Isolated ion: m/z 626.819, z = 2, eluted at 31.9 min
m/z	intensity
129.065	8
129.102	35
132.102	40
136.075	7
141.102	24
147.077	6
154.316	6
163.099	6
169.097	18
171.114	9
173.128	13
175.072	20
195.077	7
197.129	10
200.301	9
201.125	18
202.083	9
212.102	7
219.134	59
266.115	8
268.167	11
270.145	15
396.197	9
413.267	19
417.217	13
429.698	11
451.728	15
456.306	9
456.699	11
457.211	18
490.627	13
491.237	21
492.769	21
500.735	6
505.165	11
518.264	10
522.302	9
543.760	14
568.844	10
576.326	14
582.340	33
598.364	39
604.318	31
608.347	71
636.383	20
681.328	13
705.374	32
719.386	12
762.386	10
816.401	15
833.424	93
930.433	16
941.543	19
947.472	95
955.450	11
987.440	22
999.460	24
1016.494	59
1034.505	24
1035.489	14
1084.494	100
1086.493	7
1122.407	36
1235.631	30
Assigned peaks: 132.102 (y(1)) | 195.077 (b(2)-NH3) | 201.125 (y(2)-H2O) | 212.102 (b(2)) | 219.134 (y(2)) | 266.115 (b(3)-NH3) | 417.217 (b(9)++) | 491.237 (b(5)) | 576.326 (a(6)) | 604.318 (b(6)) | 705.374 (b(7)) | 762.386 (b(8)) | 816.401 (b(9)-NH3) | 833.424 (b(9)) | 930.433 (b(10)-NH3) | 947.472 (b(10)) | 1016.494 (b(11)-H2O) | 1034.505 (b(11))
Match: NPAAHLTGANSSL
Estimated confidence: high
PTMs: none | Molecular formula: C52H85N17O19 | Explained intensity: 40% | Backbone bonds with an ion: 9 of 12 | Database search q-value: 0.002 | Source protein: Tumor necrosis factor ligand superfamily member 14 (TNFSF14, O43557) | Position in protein: 93-105 | Residues the ladder does not order: N1-P2, A3-H5

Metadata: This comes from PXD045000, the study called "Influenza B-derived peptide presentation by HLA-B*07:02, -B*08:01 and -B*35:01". The sample was prepared from Homo sapiens. Which protease was used? None; the peptides were measured undigested. The instrument in this experiment was Q Exactive.